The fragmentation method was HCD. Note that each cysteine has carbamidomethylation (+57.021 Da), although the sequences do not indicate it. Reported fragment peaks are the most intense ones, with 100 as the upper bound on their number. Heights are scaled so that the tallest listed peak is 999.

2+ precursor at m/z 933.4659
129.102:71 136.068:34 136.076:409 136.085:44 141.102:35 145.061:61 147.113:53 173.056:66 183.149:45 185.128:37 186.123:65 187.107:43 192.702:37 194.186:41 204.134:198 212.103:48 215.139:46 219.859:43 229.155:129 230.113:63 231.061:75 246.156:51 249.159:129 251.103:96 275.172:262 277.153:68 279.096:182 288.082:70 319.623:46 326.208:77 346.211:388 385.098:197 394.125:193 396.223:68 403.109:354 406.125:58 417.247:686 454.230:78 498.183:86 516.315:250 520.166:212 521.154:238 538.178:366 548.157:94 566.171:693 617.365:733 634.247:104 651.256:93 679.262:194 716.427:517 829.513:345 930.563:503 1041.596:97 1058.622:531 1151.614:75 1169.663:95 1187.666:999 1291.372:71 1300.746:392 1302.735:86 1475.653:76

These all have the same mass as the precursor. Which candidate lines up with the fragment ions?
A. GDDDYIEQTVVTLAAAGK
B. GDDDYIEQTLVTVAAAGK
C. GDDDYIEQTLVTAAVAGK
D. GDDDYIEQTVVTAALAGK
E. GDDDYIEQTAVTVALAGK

Option B.

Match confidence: 99%
Peak labels:
1187.666 → y(12)
617.365 → y(7)
566.171 → b(5)
417.247 → y(5)
1058.622 → y(11)
716.427 → y(8)
930.563 → y(10)
136.076 → Y immonium
1300.746 → y(13)
346.211 → y(4)
538.178 → a(5)
403.109 → b(4)
829.513 → y(9)
275.172 → y(3)
516.315 → y(6)
204.134 → y(2)
385.098 → b(4)-H2O
679.262 → b(6)
394.125 → int. DDY
279.096 → int. DY
249.159 → int. YI-CO
1041.596 → y(11)-NH3
251.103 → int. DY-CO
1169.663 → y(12)-H2O
548.157 → b(5)-H2O
231.061 → int. DD
129.102 → y(1)-H2O
288.082 → b(3)
277.153 → int. YI
173.056 → b(2)
186.123 → y(2)-H2O
230.113 → int. QT
145.061 → a(2)
147.113 → y(1)
212.103 → int. QT-H2O
215.139 → int. TL
187.107 → y(2)-NH3